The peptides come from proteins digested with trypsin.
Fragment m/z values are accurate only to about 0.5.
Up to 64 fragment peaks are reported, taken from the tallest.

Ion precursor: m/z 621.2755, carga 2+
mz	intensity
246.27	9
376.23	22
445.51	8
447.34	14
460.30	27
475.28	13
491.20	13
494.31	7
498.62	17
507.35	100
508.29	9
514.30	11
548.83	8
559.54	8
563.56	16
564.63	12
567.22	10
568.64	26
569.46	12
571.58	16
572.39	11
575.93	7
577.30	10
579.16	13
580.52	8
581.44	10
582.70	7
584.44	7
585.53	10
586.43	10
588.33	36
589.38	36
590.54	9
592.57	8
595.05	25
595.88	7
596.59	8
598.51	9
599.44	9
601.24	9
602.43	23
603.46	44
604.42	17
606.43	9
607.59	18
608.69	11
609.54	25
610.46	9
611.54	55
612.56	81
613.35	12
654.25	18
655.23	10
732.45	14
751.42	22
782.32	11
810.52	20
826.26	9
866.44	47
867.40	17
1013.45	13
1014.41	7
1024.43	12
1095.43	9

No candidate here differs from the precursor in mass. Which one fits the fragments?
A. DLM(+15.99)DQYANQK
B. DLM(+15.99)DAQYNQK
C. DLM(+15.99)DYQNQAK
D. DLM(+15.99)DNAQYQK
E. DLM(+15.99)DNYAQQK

The answer is C, DLM(+15.99)DYQNQAK. Looking at matched b and y ions, we get 10 for A, 8 for B, 13 for C, 8 for D and 8 for E.

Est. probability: 99%
Fragment ions: {"376.23": "b3", "460.30": "y4", "491.20": "b4", "507.35": "y8^2+", "588.33": "y5", "612.56": "precursor-H2O^2+", "654.25": "b5", "655.23": "b5 isotope", "751.42": "y6", "782.32": "b6", "866.44": "y7", "867.40": "y7 isotope", "1013.45": "y8", "1014.41": "y8 isotope", "1024.43": "b8", "1095.43": "b9"}